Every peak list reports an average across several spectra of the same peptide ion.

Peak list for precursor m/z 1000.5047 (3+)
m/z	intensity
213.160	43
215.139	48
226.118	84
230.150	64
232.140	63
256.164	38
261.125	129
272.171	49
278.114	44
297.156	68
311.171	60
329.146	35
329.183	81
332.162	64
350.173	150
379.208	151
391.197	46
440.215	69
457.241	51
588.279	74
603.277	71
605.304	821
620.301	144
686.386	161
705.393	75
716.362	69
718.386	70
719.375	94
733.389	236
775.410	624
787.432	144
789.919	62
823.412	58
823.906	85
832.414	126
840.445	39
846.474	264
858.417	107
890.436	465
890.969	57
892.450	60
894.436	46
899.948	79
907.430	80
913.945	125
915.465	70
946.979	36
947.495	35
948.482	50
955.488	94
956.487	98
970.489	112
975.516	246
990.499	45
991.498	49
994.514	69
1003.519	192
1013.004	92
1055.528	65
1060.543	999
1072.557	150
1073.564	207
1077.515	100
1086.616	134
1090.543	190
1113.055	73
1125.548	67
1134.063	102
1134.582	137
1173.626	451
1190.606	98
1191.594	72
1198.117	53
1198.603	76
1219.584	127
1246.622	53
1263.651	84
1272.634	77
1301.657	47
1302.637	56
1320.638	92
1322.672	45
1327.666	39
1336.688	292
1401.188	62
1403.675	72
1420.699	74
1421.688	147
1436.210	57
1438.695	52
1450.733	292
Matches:
1. KAEQYLLEN(deam)ETTKNYLGIDGIPEFGR	very strong, 99%
Elemental formula: C134H207N33O45 | Intensity explained: 75% | Cleavages seen: 23 of 25 | Organism: Escherichia coli | Residues the ladder does not order: A2-E3, G25-R26
Fragment assignments: 230.150 internal TK | 232.140 y2 | 278.114 internal NY | 311.171 b3-H2O | 329.146 internal AEQ | 329.183 b3 | 379.208 y3 | 391.197 internal NYL | 440.215 b4-NH3 | 457.241 b4 | 588.279 y5-NH3 | 603.277 b5-NH3 | 605.304 y5 | 620.301 b5 | 705.393 a6 | 716.362 b6-NH3 | 718.386 y6 | 733.389 b6 | 775.410 y7 | 789.919 y14 2+ | 823.412 b14-H2O 2+ | 823.906 b14-NH3 2+ | 832.414 b14 2+ | 840.445 y15 2+ | 846.474 b7 | 890.436 y8 | 890.969 y16 2+ | 913.945 b15 2+ | 946.979 y17-NH3 2+ | 947.495 y17-NH3 2+ iso1 | 955.488 y17 2+ | 970.489 b16 2+ | 975.516 b8 | 1003.519 y9 | 1013.004 y18 2+ | 1060.543 y10 | 1077.515 y19 2+ | 1090.543 b9 | 1113.055 b19 2+ | 1125.548 y20-NH3 2+ | 1134.063 y20 2+ | 1134.582 y20 2+ iso1 | 1173.626 y11 | 1190.606 y21 2+ | 1191.594 a10 | 1198.117 b21 2+ | 1198.603 b21 2+ iso1 | 1219.584 b10 | 1246.622 b22 2+ | 1320.638 b11 | 1327.666 y23-NH3 2+ | 1336.688 y12 | 1403.675 b12-H2O | 1421.688 b12 | 1436.210 y25 2+ | 1450.733 y13

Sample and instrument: Organism of origin: Escherichia coli. Fragmentation by HCD.